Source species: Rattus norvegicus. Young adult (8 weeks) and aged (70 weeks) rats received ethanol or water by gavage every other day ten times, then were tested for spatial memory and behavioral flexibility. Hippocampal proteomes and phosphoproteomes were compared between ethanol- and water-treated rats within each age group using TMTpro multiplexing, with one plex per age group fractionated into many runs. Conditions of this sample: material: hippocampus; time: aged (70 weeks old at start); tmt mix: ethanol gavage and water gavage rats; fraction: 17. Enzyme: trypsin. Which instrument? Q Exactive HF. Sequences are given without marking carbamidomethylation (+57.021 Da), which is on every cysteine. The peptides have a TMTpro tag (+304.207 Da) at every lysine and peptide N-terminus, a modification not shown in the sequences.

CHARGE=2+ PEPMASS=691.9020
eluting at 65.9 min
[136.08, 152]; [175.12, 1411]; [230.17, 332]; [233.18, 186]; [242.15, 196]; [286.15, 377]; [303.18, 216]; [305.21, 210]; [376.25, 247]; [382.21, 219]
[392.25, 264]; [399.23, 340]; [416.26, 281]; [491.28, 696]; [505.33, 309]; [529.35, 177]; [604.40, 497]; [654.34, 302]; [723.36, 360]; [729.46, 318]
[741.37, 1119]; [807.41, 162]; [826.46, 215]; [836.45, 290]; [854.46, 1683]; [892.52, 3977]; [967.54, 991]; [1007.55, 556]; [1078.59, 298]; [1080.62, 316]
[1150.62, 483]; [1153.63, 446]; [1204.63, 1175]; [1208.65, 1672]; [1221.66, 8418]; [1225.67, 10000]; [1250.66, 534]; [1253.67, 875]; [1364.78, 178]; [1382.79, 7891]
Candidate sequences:
1) ADYSLILQR - 0.99
Elemental formula: C56[13C]7H104N14[15N]2O18; Theoretical neutral mass: 1381.7890 Da; Mass error: +0.3 ppm; Share of listed intensity explained: 46%; Bonds covered: 8 of 8; Order taken from the database: none
Peaks accounted for:
ion	m/z
p	1382.79
y7	892.52
b5	854.46
y1	175.12
b4	741.37
b6	967.54
b2	491.28
y8	1007.55
y2-NH3	286.15
b4-H2O	723.36
y3-NH3	399.23
y6	729.46
b7	1080.62
b3	654.34
b5-H2O	836.45
y3	416.26
b1	376.25
y2	303.18
a5	826.46
cleaved tag	305.21
y4	529.35
immonium Y	136.08